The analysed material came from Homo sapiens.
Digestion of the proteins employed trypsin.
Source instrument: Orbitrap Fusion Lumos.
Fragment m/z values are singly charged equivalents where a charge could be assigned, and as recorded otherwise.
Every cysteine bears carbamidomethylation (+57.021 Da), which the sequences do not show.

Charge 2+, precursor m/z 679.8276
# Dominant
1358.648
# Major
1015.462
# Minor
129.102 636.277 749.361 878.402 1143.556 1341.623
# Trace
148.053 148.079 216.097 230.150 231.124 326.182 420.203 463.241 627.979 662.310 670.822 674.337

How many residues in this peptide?
Peptide length = 11 residues.

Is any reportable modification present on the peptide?
No, none to report.

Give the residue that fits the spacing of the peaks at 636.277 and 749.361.
gap=113.084; residue=leucine or isoleucine (L/I); residue mass=113.084

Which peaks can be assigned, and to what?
{"y3": 420.203, "y5": 636.277, "y6": 749.361, "y7": 878.402, "y8": 1015.462, "y9": 1143.556, "b2": 216.097, "b3-H2O": 326.182, "b4-H2O": 463.241, "prec-H2O²⁺": 670.822, "prec": 1358.648, "int. TK": 230.150}

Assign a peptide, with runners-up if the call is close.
{"NTKHEISEMNR": 0.99}

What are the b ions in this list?
b2.

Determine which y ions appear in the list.
y3, y5, y6, y7, y8 and y9.

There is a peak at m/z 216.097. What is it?
m/z 216.097 = b2; the first 2 residues (NT), charge 1+.

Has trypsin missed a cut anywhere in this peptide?
Number missed: 1, directly after K3.